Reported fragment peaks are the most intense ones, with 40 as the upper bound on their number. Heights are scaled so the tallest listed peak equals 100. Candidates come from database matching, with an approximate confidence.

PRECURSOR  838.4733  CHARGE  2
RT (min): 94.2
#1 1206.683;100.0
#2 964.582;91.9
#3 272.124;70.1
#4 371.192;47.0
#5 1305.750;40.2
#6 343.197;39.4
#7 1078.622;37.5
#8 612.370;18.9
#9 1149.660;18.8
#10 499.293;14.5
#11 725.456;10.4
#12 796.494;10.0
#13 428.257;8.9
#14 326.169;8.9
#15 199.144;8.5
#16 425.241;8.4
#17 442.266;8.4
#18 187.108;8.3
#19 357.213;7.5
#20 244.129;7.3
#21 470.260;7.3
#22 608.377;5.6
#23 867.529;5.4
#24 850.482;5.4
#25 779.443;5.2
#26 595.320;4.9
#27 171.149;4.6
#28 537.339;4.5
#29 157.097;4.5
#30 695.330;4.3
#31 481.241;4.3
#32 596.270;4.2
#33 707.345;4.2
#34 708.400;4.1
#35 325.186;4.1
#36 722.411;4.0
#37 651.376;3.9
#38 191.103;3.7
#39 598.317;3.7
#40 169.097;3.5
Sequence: VGDVVGANPAAILAALN(-nh3)K (0.75) / something unlisted (0.25)
Precursor neutral mass: 1674.932 Da
Marked peaks:
244.129,y2
357.213,y3
612.370,y6
725.456,y7
796.494,y8
867.529,y9
964.582,y10
1078.622,y11
1149.660,y12
1206.683,y13
1305.750,y14
157.097,b2
272.124,b3
371.192,b4
470.260,b5
598.317,b7
695.330,b8-17
343.197,a4
442.266,a5
169.097,int. PA
171.149,int. VV-28
199.144,int. VV
537.339,int. PAAILA

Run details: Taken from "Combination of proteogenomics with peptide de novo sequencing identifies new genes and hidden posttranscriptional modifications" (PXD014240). Source organism: Sordaria macrospora. The protease used was trypsin.